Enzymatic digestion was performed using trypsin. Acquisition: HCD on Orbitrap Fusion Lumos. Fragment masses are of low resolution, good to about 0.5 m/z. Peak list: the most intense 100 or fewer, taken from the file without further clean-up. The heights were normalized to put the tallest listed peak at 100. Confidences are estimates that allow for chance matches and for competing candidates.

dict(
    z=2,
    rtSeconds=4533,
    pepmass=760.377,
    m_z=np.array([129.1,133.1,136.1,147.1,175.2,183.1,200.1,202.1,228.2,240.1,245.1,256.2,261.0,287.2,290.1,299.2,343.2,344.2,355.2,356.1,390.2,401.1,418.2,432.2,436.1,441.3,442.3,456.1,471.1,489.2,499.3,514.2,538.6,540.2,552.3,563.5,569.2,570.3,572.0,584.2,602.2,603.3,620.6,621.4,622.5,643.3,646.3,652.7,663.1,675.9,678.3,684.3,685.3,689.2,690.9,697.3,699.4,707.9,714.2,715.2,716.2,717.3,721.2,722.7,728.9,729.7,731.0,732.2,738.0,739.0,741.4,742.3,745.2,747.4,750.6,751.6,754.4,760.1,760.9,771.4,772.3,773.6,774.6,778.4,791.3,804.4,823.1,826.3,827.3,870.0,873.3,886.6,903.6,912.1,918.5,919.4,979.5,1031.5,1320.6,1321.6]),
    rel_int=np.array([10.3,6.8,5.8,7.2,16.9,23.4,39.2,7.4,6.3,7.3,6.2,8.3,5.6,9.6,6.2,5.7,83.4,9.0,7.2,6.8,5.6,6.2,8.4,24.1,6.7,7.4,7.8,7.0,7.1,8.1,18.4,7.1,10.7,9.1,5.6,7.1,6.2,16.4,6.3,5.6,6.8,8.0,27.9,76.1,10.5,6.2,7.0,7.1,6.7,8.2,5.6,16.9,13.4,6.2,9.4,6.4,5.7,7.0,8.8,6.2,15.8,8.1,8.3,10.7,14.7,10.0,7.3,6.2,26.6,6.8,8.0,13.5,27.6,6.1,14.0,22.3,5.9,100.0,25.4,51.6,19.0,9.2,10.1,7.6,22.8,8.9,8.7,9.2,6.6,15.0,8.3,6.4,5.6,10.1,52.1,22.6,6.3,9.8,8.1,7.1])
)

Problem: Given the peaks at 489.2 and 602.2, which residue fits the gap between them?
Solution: The residue matching the gap of 113.0 is leucine or isoleucine (L/I), residue mass 113.1.

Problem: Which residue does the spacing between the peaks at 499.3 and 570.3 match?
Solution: Peak-to-peak difference 71.0; matches alanine (A), residue mass 71.0.

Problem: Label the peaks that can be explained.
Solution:
- 175.2: y1 +R
- 343.2: y3 +PA
- 442.3: y4 +V
- 499.3: y5 +G
- 570.3: y6 +A
- 684.3: y7 +N
- 771.4: y8 +S
- 918.5: y9 +F
- 1031.5: y10 +L
- 1320.6: y13 +SSD
- 200.1: b2 +AQ
- 287.2: b3 +S
- 489.2: b5 +SD
- 602.2: b6 +L
- 228.2: y2-H2O
- 552.3: y6-H2O
- 754.4: y8-NH3
- 183.1: b2-NH3
- 584.2: b6-H2O
- 751.6: p-H2O++
- 772.3: y8 isotope
- 919.4: y9 isotope
- 1321.6: y13 isotope

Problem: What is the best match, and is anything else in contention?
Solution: AQSSDLFSNAGVPAR
Conf.: 99%

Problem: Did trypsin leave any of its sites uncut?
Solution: The peptide contains none.

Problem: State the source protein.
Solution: Ubiquitin carboxyl-terminal hydrolase 40 (Usp40, Q8BWR4), residues 1205 to 1219.